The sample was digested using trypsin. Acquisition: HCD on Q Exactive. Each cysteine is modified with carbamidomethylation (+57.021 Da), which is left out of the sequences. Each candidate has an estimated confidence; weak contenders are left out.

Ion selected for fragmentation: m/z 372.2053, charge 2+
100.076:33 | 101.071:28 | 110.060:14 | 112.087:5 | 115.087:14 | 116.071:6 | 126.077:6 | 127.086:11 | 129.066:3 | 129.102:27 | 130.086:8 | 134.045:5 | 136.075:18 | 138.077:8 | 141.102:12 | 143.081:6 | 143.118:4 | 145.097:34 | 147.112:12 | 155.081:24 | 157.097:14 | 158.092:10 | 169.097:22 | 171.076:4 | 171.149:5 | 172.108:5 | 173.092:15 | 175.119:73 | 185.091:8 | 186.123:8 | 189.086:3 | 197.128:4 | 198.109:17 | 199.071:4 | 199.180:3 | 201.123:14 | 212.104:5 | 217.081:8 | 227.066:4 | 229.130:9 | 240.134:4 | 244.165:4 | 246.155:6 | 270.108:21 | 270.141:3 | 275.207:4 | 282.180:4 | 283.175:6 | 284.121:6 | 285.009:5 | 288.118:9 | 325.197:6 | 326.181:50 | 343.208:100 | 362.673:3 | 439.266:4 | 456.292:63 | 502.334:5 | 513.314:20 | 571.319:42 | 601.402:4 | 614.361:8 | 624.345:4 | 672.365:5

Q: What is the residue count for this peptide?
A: 7 residues in total.

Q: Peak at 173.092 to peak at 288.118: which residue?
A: Delta = 115.026; match: aspartate (D) (residue mass 115.027).

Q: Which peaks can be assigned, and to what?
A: 112.087 Imm-R-NH3, 141.102 internal PA-CO, 145.097 a2, 155.081 b2-H2O, 158.092 y1-NH3, 169.097 internal PA, 173.092 b2, 175.119 y1, 189.086 internal TD-CO, 199.071 internal TD-H2O, 217.081 internal TD, 229.130 y2-NH3, 246.155 y2, 270.108 b3-H2O, 282.180 internal LPA, 288.118 b3, 325.197 y3-H2O, 326.181 y3-NH3, 343.208 y3, 439.266 y4-NH3, 456.292 y4, 571.319 y5, 672.365 y6

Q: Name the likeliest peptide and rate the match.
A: ATDLPAR (near certain)

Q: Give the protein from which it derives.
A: Regulating synaptic membrane exocytosis protein 1 (RIMS1, Q86UR5, Homo sapiens), residues 766 to 772.

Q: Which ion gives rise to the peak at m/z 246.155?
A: For m/z 246.155, the assignment is y2: the last 2 residues (AR), charge 1+.

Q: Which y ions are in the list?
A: y1, y2, y3, y4, y5 and y6.